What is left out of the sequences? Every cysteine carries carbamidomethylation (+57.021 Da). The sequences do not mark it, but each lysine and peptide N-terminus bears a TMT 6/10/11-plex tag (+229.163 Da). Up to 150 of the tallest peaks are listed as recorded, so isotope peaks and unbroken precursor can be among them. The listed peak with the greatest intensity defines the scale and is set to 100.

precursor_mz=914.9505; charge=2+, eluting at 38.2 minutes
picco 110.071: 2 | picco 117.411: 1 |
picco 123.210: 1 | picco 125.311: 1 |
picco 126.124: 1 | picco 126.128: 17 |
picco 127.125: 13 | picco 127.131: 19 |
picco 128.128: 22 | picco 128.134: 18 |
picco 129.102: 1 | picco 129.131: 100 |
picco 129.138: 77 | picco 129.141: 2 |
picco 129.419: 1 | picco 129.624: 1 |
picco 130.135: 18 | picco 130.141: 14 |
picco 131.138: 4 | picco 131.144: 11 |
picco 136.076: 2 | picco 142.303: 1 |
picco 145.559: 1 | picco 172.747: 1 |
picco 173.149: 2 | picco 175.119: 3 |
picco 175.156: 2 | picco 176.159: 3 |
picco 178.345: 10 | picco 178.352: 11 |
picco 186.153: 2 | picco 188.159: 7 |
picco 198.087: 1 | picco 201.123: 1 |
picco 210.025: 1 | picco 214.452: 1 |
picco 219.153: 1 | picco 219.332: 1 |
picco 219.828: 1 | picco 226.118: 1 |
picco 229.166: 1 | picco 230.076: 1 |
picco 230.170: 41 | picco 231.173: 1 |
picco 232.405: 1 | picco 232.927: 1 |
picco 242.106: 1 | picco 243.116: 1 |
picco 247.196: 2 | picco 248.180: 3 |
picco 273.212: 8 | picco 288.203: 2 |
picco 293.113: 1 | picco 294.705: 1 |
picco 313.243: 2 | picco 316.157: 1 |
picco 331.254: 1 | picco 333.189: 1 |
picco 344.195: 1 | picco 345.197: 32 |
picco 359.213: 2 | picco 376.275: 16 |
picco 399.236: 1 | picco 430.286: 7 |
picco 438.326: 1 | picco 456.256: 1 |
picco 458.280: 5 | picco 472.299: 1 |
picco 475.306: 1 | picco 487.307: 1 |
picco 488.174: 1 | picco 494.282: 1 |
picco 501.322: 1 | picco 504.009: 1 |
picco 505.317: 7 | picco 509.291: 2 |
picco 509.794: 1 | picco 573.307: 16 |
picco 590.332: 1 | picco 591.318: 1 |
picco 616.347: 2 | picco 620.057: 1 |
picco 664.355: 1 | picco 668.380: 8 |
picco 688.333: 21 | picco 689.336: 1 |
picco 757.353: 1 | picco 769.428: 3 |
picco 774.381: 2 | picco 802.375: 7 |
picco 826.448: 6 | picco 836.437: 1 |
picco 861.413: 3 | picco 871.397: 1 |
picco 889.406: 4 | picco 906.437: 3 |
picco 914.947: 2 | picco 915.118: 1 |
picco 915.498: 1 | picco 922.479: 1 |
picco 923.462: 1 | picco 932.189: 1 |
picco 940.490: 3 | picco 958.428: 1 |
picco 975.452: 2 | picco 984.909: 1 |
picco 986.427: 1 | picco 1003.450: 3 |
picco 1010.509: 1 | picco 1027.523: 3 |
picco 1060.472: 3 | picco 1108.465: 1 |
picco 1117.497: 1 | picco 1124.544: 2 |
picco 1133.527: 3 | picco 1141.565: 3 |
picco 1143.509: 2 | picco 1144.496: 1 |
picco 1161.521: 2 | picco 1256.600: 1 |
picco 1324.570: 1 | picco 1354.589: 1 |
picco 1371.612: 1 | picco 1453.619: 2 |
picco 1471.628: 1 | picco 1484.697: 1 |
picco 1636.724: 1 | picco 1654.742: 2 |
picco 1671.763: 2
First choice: DIDDNSNGTYEK [firm]
Modifications: only the fixed ones
Error: -1.5 ppm
Explained intensity: 83%
Backbone bonds with an ion: 11 of 11
From protein: Histone-lysine N-methyltransferase 2C (KMT2C, Q8NEZ4)
Protein positions: 172-183
Taxon: Homo sapiens
Order not fixed by the main ion series: none
Assignments: 376.275 = y1, 505.317 = y2, 668.380 = y3, 769.428 = y4, 826.448 = y5, 940.490 = y6, 1027.523 = y7, 1141.565 = y8, 1256.600 = y9, 1371.612 = y10, 1484.697 = y11, 345.197 = b1, 458.280 = b2, 573.307 = b3, 688.333 = b4, 802.375 = b5, 889.406 = b6, 1003.450 = b7, 1060.472 = b8, 1161.521 = b9, 1324.570 = b10, 1453.619 = b11, 487.307 = y2-H2O, 922.479 = y6-H2O, 923.462 = y6-NH3, 1124.544 = y8-NH3, 1354.589 = y10-NH3, 871.397 = b6-H2O, 986.427 = b7-NH3, 1143.509 = b9-H2O, 1144.496 = b9-NH3, 430.286 = a2, 774.381 = a5, 861.413 = a6, 975.452 = a7, 1133.527 = a9, 906.437 = precursor-NH3^2, 914.947 = precursor^2, 230.076 = internal-DN, 293.113 = internal-YE, 136.076 = imm. Y, 230.170 = intact tag, 126.124 = tag reporter, 126.128 = tag reporter, 127.125 = tag reporter, 127.131 = tag reporter, 128.128 = tag reporter, 128.134 = tag reporter, 129.131 = tag reporter, 129.138 = tag reporter, 129.141 = tag reporter, 130.135 = tag reporter, 130.141 = tag reporter, 131.138 = tag reporter, 131.144 = tag reporter, 231.173 = intact tag iso1, 689.336 = b4 iso1

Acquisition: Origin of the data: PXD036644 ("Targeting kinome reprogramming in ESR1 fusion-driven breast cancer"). Species listed for the study: Homo sapiens and Mus musculus. Recorded for this sample: material: patient-derived xenograft tumor; clinical group: ER-positive breast cancer; fraction: 05. Digestion: trypsin. Precursors were fragmented using HCD; instrument: LTQ Orbitrap.